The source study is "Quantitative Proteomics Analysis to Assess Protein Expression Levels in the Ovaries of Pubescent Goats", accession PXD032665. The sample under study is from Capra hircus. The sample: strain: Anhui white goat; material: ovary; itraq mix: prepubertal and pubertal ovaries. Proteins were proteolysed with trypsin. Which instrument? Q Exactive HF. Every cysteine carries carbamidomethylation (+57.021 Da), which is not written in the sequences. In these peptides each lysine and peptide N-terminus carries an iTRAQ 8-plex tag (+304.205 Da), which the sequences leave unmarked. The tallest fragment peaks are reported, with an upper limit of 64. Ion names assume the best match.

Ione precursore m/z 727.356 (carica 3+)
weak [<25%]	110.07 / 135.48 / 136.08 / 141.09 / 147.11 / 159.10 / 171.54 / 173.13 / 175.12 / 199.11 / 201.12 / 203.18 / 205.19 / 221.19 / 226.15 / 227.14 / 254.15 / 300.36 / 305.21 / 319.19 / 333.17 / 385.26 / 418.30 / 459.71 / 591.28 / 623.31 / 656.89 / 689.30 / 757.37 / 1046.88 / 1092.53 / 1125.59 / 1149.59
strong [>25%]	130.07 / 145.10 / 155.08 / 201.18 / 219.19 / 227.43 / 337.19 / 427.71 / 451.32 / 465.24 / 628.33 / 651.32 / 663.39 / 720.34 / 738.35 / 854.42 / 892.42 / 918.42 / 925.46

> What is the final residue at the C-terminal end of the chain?
Arginine, written R.

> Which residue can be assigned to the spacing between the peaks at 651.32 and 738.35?
The distance between the peaks is 87.03, which fits the residue mass of serine (S), 87.03.

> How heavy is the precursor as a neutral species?
2179.046 Da, the result of (m/z minus 1.00728) times 3.

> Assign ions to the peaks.
- 175.12: y1
- 385.26: y3
- 918.42: y7
- 459.71: y7^2
- 465.24: b1
- 651.32: b2
- 738.35: b3
- 892.42: b5
- 1092.53: b7
- 854.42: y7-CH4SO
- 427.71: y7-CH4SO^2
- 925.46: y8-CH4SO
- 720.34: b3-H2O
- 254.15: int. PGV

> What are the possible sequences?
CWSPGVTVAPEM[Oxidation]CPIR [99%]

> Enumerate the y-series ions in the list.
y1, y3 and y7.